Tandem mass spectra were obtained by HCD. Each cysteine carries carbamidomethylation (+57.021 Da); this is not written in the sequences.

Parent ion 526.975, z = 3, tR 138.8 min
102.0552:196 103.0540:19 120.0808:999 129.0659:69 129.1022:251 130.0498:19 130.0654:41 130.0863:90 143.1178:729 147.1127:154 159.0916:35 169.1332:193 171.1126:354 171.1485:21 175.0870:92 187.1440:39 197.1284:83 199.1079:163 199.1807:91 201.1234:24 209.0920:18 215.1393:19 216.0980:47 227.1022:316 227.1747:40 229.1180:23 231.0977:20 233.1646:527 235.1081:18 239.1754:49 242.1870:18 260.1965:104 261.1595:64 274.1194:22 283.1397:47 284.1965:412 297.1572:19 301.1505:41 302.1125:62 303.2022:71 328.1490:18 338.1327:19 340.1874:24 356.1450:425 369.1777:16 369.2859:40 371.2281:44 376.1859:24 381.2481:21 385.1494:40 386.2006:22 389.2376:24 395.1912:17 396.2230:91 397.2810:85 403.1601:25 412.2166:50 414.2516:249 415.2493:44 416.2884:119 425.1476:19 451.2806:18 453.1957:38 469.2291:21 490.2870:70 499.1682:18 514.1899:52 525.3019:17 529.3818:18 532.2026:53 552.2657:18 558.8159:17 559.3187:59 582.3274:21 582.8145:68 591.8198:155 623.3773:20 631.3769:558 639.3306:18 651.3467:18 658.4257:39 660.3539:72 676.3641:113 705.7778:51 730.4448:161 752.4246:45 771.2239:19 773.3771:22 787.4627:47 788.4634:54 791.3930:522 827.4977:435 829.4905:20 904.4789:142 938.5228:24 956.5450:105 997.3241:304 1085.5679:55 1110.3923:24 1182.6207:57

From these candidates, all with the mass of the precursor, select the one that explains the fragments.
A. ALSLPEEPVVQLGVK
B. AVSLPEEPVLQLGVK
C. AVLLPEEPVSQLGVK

AVLLPEEPVSQLGVK, candidate C. b and y ions matched to peaks: 3 for A, 5 for B and 14 for C.

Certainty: 0.99
Fragment matches: 102.0552 Imm-E, 129.1022 y1-H2O, 130.0863 y1-NH3, 143.1178 a2, 147.1127 y1, 171.1126 b2, 284.1965 b3, 303.2022 y3, 338.1327 int PEE-H2O, 340.1874 int LPE, 356.1450 int PEE, 369.2859 a4, 386.2006 int SQLG, 397.2810 b4, 412.2166 int PVSQ, 414.2516 y8++, 416.2884 y4, 453.1957 int PEEP, 469.2291 int LPEE, 525.3019 int PVSQL, 552.2657 int PEEPV, 582.3274 int PVSQLG, 582.8145 y11-H2O++, 591.8198 y11++, 623.3773 b6, 631.3769 y6, 730.4448 y7, 752.4246 b7, 827.4977 y8, 938.5228 y9-H2O, 956.5450 y9